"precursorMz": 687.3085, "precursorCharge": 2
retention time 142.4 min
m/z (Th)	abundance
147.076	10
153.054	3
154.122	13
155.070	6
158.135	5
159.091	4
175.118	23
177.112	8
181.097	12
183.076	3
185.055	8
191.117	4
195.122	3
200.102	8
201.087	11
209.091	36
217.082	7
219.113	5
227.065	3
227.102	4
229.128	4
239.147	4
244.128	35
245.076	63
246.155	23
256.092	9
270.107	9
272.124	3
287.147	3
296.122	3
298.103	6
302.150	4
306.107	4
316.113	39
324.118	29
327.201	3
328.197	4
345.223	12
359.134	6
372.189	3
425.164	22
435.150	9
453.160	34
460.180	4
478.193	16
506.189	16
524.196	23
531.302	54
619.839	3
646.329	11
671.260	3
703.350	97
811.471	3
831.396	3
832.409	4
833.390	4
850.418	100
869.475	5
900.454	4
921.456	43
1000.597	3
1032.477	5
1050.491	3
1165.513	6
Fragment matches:
175.118  y1 +R
246.155  y2 +A
345.223  y3 +V
531.302  y4 +W
646.329  y5 +D
703.350  y6 +G
850.418  y7 +F
921.456  y8 +A
1050.491  y9 +E
1165.513  y10 +D
209.091  b2 +[Gln->pyro-Glu]-QP
324.118  b3 +D
453.160  b4 +E
524.196  b5 +A
671.260  b6 +F
229.128  y2-NH3
328.197  y3-NH3
832.409  y7-H2O
833.390  y7-NH3
1032.477  y9-H2O
306.107  b3-H2O
435.150  b4-H2O
506.189  b5-H2O
181.097  a2
296.122  a3
425.164  a4
183.076  internal EA-H2O
191.117  internal AF-CO
201.087  internal EA
217.082  internal DE-CO
219.113  internal AF
227.065  internal DE-H2O
245.076  internal DE
298.103  internal DEA-H2O
316.113  internal DEA
359.134  internal GDW
159.091  imm W
Proposed peptide: [Gln->pyro-Glu]-QPDEAFGDWVAR
Reliability: 99%
Next best: -
Modified residues: cyclisation to pyroglutamate on the N-terminus
Elemental formula: C62H84N16O20
Calculated monoisotopic mass: 1372.6048 Da
Mass error: -1.7 ppm
Intensity explained: 80%
Protein's organism: Chlamydomonas reinhardtii
Neutral mass: 1372.602 Da

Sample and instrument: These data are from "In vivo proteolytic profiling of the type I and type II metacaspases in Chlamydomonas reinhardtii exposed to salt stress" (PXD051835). Species: Chlamydomonas reinhardtii. The sample: material: cells; extract: N-terminal peptides enriched by strong cation exchange; mix: wild type (light label) and metacaspase mutant (heavy label). The digestion used trypsin. These are HCD spectra acquired on Q Exactive HF.